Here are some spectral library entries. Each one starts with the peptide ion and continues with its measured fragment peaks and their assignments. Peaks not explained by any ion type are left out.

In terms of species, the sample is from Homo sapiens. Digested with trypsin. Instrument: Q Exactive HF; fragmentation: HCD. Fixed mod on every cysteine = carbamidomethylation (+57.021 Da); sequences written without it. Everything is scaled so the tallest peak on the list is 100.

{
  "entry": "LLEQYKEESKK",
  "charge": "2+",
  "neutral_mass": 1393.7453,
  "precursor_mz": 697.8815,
  "peak_list": [[101.071, 11, "Imm-Q"], [102.055, 19, "Imm-E"], [129.102, 59, "y1-18"], [130.086, 21, "y1-17"], [147.113, 44, "y1"], [199.181, 100, "a2"], [216.134, 11, "int SK"], [227.175, 54, "b2"], [240.098, 28, "int EQ-18"], [258.109, 20, "int EQ"], [356.219, 14, "b3"], [362.241, 19, "y3"], [491.285, 13, "y4"], [511.763, 15, "y8-17^2"], [575.791, 40, "y9-18^2"], [584.796, 50, "y9^2"], [602.316, 15, "y5-18"], [620.328, 22, "y5"], [641.339, 50, "y10^2"], [688.883, 18, "precursor-18^2"], [689.376, 25, "precursor-17^2"], [748.423, 29, "y6"], [911.482, 48, "y7"], [1033.527, 12, "b8"], [1039.542, 27, "y8"], [1150.573, 14, "y9-18"], [1168.587, 65, "y9"], [1248.650, 12, "b10"]]
}
Conf.: secure